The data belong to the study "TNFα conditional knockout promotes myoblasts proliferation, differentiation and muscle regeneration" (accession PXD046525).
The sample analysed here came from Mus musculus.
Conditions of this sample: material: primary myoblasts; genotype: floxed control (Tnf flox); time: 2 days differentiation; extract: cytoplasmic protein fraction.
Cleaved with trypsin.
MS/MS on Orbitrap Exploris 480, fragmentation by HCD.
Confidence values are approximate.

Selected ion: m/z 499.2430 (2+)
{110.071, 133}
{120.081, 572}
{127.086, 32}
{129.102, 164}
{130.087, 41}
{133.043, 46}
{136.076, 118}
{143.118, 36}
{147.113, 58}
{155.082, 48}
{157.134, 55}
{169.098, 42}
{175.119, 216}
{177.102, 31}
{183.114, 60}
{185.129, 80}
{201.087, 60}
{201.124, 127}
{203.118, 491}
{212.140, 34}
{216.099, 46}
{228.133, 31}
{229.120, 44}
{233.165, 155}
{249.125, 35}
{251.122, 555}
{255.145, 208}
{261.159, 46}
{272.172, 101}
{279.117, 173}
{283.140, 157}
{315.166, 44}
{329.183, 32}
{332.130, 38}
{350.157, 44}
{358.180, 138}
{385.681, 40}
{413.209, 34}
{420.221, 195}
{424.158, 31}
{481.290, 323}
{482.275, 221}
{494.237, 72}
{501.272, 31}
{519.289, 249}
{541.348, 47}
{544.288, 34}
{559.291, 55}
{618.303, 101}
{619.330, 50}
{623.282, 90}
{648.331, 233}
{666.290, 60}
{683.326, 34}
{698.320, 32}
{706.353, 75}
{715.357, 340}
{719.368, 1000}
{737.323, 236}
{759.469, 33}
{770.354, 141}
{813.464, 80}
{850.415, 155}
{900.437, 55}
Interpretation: FMAEVGTSR (near certain, 99%)
Error: +1.6 ppm | Share of listed intensity explained: 44% | Cleavages seen: 6 of 8 | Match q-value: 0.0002 | From protein: Signal transducer and transcription activator 6 (Stat6, P52633) | Protein positions: 459-467 | Taxon: Mus musculus | Observed mass: 996.471 Da
Annotated peaks:
| m/z | ion |
|---|---|
| 120.081 | F immonium |
| 175.119 | y1 |
| 201.087 | int. AE |
| 201.124 | int. EV-CO |
| 229.120 | int. EV |
| 251.122 | a2 |
| 279.117 | b2 |
| 332.130 | int. MAE |
| 350.157 | b3 |
| 420.221 | y4 |
| 519.289 | y5 |
| 648.331 | y6 |
| 719.368 | y7 |
| 850.415 | y8 |